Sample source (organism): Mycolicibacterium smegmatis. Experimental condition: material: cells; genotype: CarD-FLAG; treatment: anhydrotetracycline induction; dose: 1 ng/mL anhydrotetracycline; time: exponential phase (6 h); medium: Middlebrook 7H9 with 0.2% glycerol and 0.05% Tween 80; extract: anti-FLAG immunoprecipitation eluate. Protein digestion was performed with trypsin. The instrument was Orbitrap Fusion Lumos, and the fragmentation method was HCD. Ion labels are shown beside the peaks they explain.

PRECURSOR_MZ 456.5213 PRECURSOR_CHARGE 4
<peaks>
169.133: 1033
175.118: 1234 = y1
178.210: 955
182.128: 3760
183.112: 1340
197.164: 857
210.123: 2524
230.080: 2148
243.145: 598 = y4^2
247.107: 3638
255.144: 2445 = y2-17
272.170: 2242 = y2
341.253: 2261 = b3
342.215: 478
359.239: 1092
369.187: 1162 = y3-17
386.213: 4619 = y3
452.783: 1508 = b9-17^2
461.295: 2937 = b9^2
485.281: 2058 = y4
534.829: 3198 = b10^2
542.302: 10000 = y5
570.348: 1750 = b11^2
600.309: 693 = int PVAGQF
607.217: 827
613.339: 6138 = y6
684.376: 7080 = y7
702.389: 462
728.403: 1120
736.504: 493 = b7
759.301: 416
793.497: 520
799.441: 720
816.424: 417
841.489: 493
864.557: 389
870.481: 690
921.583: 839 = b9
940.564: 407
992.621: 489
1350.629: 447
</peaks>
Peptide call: KVIKPVAGQFAAAGVNPR - high, 99%
Modifications: none
Chemical formula: C83H139N25O21
Calculated mass: 1822.0577 Da
Precursor error: -0.9 ppm
Share of listed intensity explained: 67%
Bond coverage: 11 of 17
Order not shown by the fragments: K1-I3, K4-A7, G8-Q9